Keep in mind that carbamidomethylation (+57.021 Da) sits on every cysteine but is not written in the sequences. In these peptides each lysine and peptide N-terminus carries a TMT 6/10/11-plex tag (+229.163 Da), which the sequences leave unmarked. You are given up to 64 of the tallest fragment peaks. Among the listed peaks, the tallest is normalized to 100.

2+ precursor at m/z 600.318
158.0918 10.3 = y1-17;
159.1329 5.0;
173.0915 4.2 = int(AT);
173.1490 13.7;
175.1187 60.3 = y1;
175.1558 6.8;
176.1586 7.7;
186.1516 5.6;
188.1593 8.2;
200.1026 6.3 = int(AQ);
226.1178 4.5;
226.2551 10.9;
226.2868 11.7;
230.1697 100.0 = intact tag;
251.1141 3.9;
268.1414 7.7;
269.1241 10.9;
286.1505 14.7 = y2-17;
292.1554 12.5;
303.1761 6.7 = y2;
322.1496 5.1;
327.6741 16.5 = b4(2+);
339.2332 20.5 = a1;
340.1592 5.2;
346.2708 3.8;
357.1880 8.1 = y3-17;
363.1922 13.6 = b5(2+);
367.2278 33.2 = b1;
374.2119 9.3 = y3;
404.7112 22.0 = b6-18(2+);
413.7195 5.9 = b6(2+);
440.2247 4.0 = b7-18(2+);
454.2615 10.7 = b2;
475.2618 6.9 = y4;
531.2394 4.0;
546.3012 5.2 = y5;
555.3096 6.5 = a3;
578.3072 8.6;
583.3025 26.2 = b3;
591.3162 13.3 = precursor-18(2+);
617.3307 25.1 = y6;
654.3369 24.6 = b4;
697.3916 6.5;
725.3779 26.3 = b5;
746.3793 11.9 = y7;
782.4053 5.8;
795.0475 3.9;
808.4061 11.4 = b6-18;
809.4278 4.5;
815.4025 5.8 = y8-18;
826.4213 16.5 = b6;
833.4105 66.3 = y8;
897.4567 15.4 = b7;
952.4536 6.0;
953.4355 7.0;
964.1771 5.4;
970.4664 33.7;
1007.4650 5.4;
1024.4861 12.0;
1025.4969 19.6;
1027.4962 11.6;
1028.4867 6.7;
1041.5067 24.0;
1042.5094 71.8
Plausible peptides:
1. HSEAATAQR (99%)
Intensity explained: 63% | Backbone bonds with an ion: 8 of 8 | Protein: Heterogeneous nuclear ribonucleoprotein D0 (HNRNPD, Q14103) | Neutral mass: 1198.621 Da | Residues the ladder does not order: none

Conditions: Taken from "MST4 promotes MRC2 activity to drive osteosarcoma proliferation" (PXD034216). The sample analysed here came from Homo sapiens. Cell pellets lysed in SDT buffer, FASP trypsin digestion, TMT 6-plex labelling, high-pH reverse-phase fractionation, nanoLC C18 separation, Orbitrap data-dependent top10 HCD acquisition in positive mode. Sample details: strain: SaOS-2; material: osteosarcoma cells; tmt mix: MST4 overexpression and empty vector control, three replicates each. The digestion used trypsin. Note that the data were acquired on Orbitrap Fusion with HCD fragmentation.